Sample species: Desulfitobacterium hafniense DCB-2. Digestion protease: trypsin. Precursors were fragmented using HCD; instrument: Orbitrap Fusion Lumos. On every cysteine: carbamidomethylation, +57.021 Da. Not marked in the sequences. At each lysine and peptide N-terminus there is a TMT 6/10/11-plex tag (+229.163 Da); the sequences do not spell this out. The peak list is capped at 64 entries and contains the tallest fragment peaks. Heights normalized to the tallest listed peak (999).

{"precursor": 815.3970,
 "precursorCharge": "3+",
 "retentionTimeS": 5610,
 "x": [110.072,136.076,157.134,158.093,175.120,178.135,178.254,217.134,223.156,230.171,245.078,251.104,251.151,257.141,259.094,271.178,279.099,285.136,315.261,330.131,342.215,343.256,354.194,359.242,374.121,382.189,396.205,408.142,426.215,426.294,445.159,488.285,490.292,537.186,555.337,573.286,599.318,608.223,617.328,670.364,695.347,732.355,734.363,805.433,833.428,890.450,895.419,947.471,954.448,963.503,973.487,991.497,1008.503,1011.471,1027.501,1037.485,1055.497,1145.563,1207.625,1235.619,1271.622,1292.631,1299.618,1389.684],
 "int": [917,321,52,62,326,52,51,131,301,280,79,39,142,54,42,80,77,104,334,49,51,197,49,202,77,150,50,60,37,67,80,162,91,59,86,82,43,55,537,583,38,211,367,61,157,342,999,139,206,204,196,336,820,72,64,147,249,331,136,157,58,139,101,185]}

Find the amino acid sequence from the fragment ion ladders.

Neutral mass 2443.169 Da (precursor m/z 815.3970, 3+).

y series (read from the C-terminus; start 19.018, water plus a proton):
y1 175.120: +156.102 = R
y3 359.242: +184.122 = a mass that would fit A + L/I
y4 488.285: +129.043 = E
y5 617.328: +129.043 = E
y6 732.355: +115.027 = D
y7 895.419: +163.064 = Y
y8 1008.503: +113.084 = L/I
y9 1145.563: +137.060 = H
y10 1292.631: +147.068 = F
y11 1389.684: +97.053 = P
From the last y ion up to MH+: 1054.49 = a stretch of undetermined residues

In the b series, reading runs from the N-terminus and begins at a proton (1.007):
b1 343.256: +342.249 = L/I with the terminal +229.16
b2 490.292: +147.036 = M(+15.99)
b4 734.363: +244.071 = a mass that would fit D + E, or M(+15.99) + P
b6 954.448: +220.085 = a mass that would fit G + Y
b7 1055.497: +101.049 = T
b9 1299.618: +244.121 = a mass that would fit F + P, or L/I + M

Together the steps give LM[Oxidation][244.071][220.085]TPFHLYDEE[184.122]R, with each open stretch written as its mass. I and L are not distinguished.

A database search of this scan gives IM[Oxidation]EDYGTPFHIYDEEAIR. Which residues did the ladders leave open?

- ED: calculated 244.070, observed 244.071
- YG: calculated 220.085, observed 220.085
- AI: calculated 184.121, observed 184.122
Whole peptide: calculated 2443.157 Da, measured 2443.169.

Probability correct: 0.99
Assigned peaks:
* 175.120 = y1 +R
* 359.242 = y3 +AI
* 488.285 = y4 +E
* 617.328 = y5 +E
* 732.355 = y6 +D
* 895.419 = y7 +Y
* 1008.503 = y8 +I
* 1145.563 = y9 +H
* 573.286 = y9(2+)
* 1292.631 = y10 +F
* 1389.684 = y11 +P
* 695.347 = y11(2+)
* 343.256 = b1 +I
* 490.292 = b2 +M[Oxidation]
* 734.363 = b4 +ED
* 954.448 = b6 +YG
* 1055.497 = b7 +T
* 1299.618 = b9 +PF
* 158.093 = y1-NH3
* 271.178 = y2-NH3
* 342.215 = y3-NH3
* 599.318 = y5-H2O
* 426.294 = b2-CH4SO
* 555.337 = b3-CH4SO
* 670.364 = b4-CH4SO
* 833.428 = b5-CH4SO
* 890.450 = b6-CH4SO
* 991.497 = b7-CH4SO
* 1037.485 = b7-H2O
* 1235.619 = b9-CH4SO
* 315.261 = a1
* 1027.501 = a7
* 1271.622 = a9
* 223.156 = internal-HI-CO
* 245.078 = internal-ED
* 251.104 = internal-DY-CO
* 251.151 = internal-HI
* 257.141 = internal-FH-CO
* 259.094 = internal-EE
* 279.099 = internal-DY
* 285.136 = internal-FH
* 330.131 = internal-EEA
* 374.121 = internal-DEE
* 382.189 = internal-PFH
* 408.142 = internal-EDY
* 445.159 = internal-DEEA
* 537.186 = internal-YDEE
* 110.072 = imm H
* 136.076 = imm Y
* 230.171 = whole tag